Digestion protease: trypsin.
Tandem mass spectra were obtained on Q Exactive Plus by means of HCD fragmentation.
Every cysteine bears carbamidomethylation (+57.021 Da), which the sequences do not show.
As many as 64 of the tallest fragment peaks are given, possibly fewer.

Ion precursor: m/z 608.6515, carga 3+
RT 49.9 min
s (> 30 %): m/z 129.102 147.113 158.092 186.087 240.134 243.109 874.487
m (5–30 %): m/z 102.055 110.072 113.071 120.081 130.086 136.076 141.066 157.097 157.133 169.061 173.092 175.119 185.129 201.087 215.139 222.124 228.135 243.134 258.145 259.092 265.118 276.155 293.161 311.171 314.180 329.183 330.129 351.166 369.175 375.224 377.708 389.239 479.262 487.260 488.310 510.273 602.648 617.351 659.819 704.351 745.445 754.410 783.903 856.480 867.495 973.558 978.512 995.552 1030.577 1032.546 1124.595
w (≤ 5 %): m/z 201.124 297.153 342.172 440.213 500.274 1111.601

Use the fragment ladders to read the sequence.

The uncharged mass of the precursor at m/z 608.6515 (3+) is 1822.933 Da.

y ions read from the C-terminal end; the starting point is water plus a proton (19.018):
y1 147.113: +128.095 = K
y2 276.155: +129.042 = E
y3 389.239: +113.084 = L/I
y4 488.310: +99.071 = V
y5 617.351: +129.041 = E
y6 754.410: +137.059 = H
y7 867.495: +113.085 = L/I
y8 995.552: +128.057 = Q
y9 1124.595: +129.043 = E
MH+ - last y ion: 699.34 = unidentified residues

The b ladder begins at 1.007 (a proton) and is read from the N-terminus:
b2 258.145: +257.138 = a gap that could be E + K, or R + T
b3 329.183: +71.038 = A

Joining the ladders at b 329.183 and y 1124.595: 371.17 = unidentified residues

Combined: [gap 257.138]A[gap 371.17]EQLHEVLEK. These steps give only the mass of each gap. Mass does not tell L from I, so L stands for either.

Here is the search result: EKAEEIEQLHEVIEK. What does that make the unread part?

257.138 = EK (calculated 257.138)
371.17 = EEI (calculated 371.169)
The whole peptide comes to 1822.931 Da, against 1822.933 measured.

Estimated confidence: 0.99
Identified fragments:
y1 +K: 147.113
y2 +E: 276.155
y3 +I: 389.239
y4 +V: 488.310
y5 +E: 617.351
y6 +H: 754.410
y6^2: 377.708
y7 +L: 867.495
y8 +Q: 995.552
y9 +E: 1124.595
y13^2: 783.903
b2 +EK: 258.145
b3 +A: 329.183
y1-18: 129.102
y1-17: 130.086
b2-18: 240.134
b3-18: 311.171
b4-18: 440.213
b11-18^2: 659.819
a1: 102.055
prec-18^3: 602.648
int. AEE: 330.129
int. LHEV: 479.262
Imm-H: 110.072